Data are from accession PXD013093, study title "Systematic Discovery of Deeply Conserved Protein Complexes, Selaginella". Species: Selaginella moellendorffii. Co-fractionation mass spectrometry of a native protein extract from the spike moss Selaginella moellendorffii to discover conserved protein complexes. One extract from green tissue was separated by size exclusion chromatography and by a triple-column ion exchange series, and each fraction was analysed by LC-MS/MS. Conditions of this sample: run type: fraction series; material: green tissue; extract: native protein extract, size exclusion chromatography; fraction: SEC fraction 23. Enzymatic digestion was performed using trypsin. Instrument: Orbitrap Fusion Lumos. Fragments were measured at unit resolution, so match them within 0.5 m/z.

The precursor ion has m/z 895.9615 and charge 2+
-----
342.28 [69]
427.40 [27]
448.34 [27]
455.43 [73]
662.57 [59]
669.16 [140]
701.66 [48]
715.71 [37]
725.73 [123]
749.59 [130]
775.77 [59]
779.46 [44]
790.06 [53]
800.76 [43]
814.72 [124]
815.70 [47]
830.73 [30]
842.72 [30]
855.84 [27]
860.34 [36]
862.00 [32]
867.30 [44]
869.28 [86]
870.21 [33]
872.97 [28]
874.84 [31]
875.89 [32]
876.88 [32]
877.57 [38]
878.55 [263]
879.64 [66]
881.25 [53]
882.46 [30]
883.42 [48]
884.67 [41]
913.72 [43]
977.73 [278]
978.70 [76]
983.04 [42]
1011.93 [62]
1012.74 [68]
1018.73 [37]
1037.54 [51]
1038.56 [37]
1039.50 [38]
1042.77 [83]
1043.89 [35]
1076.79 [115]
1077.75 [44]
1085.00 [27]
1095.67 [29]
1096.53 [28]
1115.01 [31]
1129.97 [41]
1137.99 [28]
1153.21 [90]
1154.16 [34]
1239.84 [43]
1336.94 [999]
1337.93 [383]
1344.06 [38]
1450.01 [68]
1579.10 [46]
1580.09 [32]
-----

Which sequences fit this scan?
IVELPYVVESDVTDGR [99%]

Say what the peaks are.
342.28 -> b3 | 427.40 -> a4 | 448.34 -> y4 | 455.43 -> b4 | 662.57 -> y6 | 669.16 -> y12^2 | 715.71 -> b6 | 725.73 -> y13^2 | 749.59 -> y7 | 814.72 -> b7 | 815.70 -> b7 isotope | 878.55 -> y8 | 879.64 -> y8 isotope | 913.72 -> b8 | 977.73 -> y9 | 978.70 -> y9 isotope | 1042.77 -> b9 | 1043.89 -> b9 isotope | 1076.79 -> y10 | 1077.75 -> y10 isotope | 1129.97 -> b10 | 1239.84 -> y11 | 1336.94 -> y12 | 1337.93 -> y12 isotope | 1344.06 -> b12 | 1450.01 -> y13 | 1579.10 -> y14 | 1580.09 -> y14 isotope

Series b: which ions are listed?
b3, b4, b6, b7, b8, b9, b10 and b12.